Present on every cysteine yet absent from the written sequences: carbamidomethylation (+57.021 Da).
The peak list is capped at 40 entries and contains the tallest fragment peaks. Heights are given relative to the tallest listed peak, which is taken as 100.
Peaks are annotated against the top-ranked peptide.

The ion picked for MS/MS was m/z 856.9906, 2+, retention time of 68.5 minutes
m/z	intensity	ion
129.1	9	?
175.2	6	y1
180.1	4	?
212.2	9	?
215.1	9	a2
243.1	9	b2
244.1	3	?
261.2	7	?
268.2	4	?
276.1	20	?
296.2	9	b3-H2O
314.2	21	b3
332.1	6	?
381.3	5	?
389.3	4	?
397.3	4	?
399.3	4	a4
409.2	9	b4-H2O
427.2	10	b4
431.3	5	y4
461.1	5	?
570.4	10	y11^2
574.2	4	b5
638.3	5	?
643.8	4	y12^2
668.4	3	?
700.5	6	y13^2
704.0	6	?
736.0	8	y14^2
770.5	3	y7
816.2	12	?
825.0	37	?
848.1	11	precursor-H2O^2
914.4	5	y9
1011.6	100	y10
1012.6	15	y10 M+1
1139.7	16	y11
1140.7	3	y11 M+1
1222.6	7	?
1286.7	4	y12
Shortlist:
- EIALM(ox)KPGSLLINAAR | 99%
Modified residues: oxidation on M5
Molecular formula: C75H133N21O22S
Calculated monoisotopic mass: 1711.9655 Da
Error: +0.7 ppm
Intensity explained: 65%
Cleavages seen: 9 of 15
Measured neutral mass: 1711.967 Da
Order not shown by the fragments: E1-I2, G8-S9, N13-A15

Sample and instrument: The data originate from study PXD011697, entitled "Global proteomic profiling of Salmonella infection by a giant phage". This sample is of Salmonella phage SPN3US origin. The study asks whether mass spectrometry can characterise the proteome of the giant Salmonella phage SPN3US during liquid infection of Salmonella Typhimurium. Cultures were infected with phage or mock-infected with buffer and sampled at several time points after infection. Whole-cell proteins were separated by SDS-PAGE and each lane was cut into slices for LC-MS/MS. The sample: material: cells; medium: M9CA medium with glucose. The sample was digested using trypsin. What were the spectra measured on? Orbitrap Fusion Lumos. The fragment scans are low resolution (about ±0.5 m/z).